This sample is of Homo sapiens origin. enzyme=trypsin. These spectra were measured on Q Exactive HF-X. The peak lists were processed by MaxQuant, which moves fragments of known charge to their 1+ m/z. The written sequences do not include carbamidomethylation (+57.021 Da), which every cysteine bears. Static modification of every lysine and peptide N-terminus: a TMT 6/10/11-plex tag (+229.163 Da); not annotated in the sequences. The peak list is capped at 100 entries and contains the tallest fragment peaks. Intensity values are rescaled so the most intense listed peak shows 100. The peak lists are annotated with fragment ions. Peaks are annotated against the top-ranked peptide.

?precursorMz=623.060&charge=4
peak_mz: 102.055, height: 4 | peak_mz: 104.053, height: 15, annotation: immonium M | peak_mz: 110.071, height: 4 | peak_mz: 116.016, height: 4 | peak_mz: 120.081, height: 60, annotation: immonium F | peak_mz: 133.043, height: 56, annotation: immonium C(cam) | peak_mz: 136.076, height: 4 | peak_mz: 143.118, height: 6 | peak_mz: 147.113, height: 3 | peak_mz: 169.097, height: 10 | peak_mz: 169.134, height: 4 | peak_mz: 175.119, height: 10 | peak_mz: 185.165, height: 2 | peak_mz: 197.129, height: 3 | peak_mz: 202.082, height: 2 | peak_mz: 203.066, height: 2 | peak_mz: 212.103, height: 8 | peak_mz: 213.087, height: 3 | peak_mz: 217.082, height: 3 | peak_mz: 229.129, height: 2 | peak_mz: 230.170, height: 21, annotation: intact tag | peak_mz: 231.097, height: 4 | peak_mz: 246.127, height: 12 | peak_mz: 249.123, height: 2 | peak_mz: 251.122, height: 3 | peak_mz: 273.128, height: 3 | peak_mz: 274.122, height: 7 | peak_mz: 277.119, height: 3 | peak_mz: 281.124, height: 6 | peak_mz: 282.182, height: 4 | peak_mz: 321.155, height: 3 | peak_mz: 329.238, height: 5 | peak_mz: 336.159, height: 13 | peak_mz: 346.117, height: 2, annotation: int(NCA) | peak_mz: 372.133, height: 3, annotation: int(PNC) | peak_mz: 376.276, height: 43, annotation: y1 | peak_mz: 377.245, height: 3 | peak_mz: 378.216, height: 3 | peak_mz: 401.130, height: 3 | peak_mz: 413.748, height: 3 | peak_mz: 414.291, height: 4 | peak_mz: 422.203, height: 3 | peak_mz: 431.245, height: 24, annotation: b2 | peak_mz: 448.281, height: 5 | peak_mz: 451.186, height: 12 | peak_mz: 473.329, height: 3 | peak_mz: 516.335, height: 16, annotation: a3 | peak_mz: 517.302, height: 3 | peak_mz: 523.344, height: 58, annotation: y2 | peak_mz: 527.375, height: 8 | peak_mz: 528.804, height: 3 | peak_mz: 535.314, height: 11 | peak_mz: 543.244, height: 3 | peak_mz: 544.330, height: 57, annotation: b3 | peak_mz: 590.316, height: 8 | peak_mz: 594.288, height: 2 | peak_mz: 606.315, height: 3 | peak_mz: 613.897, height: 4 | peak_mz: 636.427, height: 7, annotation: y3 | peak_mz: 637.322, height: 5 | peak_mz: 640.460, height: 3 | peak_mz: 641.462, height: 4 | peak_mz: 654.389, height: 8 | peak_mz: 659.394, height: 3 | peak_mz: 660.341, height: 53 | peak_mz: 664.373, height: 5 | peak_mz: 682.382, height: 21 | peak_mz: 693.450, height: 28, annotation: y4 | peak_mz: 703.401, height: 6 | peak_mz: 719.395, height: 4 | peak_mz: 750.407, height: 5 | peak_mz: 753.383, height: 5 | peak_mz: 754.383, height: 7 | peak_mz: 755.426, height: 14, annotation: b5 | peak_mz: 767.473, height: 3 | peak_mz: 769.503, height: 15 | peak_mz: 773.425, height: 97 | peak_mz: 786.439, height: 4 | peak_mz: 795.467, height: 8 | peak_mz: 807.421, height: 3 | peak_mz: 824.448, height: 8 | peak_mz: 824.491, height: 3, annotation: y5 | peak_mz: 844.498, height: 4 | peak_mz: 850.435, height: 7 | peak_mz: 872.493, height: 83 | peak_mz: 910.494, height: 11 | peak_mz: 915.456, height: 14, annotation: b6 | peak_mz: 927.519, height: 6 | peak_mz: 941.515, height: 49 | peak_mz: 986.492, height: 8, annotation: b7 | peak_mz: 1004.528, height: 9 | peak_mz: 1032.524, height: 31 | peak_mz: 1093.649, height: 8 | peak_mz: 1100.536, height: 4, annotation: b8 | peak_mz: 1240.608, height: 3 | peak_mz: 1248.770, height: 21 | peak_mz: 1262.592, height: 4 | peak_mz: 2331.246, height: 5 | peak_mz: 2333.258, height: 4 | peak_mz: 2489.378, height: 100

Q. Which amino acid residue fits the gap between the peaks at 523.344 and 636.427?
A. The spacing of 113.083 matches leucine or isoleucine (L/I), whose residue mass is 113.084.

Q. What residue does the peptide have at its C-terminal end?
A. It is lysine (K).

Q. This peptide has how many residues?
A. Peptide length = 18 residues.

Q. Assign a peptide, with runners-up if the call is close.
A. SNLPNCANSDTDFMGLFK
Confidence: very strong

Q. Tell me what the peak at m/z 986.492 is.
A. For m/z 986.492, the assignment is b7: the first 7 residues (SNLPNCA), charge 1+.

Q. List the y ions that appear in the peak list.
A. y1, y2, y3, y4 and y5.